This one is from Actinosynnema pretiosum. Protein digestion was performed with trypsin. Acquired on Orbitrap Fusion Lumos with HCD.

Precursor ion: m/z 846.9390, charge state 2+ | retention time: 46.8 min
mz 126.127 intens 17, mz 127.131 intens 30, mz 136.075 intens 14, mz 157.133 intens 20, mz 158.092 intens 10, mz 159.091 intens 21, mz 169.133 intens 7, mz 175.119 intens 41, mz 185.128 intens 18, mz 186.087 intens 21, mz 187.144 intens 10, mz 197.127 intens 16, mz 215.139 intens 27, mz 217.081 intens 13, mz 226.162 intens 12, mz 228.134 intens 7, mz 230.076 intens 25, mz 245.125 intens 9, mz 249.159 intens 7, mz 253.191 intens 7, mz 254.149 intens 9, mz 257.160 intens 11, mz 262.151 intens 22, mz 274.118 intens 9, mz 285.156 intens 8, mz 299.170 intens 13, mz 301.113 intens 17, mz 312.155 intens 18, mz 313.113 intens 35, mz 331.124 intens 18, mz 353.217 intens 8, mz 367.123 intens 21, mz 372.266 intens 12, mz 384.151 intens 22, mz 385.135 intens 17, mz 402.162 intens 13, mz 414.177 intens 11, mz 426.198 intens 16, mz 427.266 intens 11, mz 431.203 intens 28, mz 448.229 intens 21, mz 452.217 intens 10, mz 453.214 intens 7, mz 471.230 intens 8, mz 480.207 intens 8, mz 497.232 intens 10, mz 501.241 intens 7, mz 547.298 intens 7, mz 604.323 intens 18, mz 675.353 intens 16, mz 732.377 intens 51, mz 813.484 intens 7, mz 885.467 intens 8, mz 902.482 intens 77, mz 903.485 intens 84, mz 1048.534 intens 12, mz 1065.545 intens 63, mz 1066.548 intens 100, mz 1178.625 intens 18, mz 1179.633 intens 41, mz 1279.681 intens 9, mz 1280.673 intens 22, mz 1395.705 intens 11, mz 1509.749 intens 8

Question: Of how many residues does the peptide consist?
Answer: Length: 16 residues.

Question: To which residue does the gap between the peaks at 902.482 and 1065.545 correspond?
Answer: Between the peaks lies a gap of 163.063, matching tyrosine (Y), for which the residue mass is 163.063.

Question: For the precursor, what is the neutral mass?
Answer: Evaluating 2 × (m/z − 1.00728) gives 1691.863 Da.

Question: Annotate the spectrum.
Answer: 136.075 is immonium Y, 157.133 is a2, 158.092 is y1-NH3, 159.091 is immonium W, 175.119 is y1, 185.128 is b2, 186.087 is GAG internal, 228.134 is GLG internal, 245.125 is y2-NH3, 262.151 is y2, 285.156 is GAGV internal, 299.170 is b3, 301.113 is AND internal, 313.113 is NDT-H2O internal, 331.124 is NDT internal, 402.162 is ANDT internal, 431.203 is y3-NH3, 448.229 is y3, 497.232 is b5-H2O, 547.298 is y4, 604.323 is y5, 675.353 is y6, 732.377 is y7, 902.482 is y9, 903.485 is y9 13C, 1065.545 is y10, 1178.625 is y11, 1279.681 is y12

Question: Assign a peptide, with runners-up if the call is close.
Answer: IANDTLYGLGAGVWSR (confidence 99%)

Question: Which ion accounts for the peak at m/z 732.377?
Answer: The ion y7 accounts for m/z 732.377: the last 7 residues (GAGVWSR), charge 1+.

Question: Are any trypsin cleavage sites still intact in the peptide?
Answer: There are none.

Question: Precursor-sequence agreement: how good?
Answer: m/z (calc) = 846.9388; error = +0.2 ppm.